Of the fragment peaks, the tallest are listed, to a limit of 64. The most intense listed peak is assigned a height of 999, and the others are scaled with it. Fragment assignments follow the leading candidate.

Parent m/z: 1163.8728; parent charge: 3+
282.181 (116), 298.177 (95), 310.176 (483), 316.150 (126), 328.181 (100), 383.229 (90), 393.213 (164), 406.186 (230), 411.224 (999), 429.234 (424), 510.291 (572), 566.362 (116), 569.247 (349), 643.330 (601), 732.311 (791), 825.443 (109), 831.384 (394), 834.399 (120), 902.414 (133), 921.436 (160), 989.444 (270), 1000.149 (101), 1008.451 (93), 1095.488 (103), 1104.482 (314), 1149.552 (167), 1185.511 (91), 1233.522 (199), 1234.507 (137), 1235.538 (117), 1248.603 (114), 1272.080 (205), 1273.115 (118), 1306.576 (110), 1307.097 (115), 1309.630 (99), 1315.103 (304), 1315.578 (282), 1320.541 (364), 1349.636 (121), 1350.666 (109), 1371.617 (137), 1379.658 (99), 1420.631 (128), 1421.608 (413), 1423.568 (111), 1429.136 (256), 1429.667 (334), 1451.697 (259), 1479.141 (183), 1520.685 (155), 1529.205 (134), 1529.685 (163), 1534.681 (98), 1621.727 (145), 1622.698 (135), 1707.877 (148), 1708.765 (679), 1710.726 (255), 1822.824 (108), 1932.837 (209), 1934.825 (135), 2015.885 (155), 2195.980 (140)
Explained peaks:
406.19  y3 +C[+57.0215]AR
569.25  y4 +Y
732.31  y5 +Y
831.38  y6 +V
902.41  y7 +A
989.44  y8 +S
1104.48  y9 +D
1233.52  y10 +E
1320.54  y11 +S
1421.61  y12 +T
1534.68  y13 +L
1621.73  y14 +S
328.18  b3 +[+42.0106]-ATL
429.23  b4 +T
1379.66  b26^2
1429.14  y25-18^2
1429.67  y25-17^2
310.18  b3-18
411.22  b4-18
Proposed peptides:
* [+42.0106]-ATLTADKSSSTAYMELRSLTSEDSAVYYC[+57.0215]AR, probability 40%
* other, probability 60%

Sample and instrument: Species sampled: Mus musculus. Brain homogenate TRAP with anti-GFP magnetic beads after bead and IgG pre-clearing, KCl washes, Laemmli elution, SDS-PAGE single gel slice, in-gel trypsin/Lys-C digestion, label-free LC-MS/MS on Q Exactive HF-X. The digestion used trypsin. Dissociation method: HCD.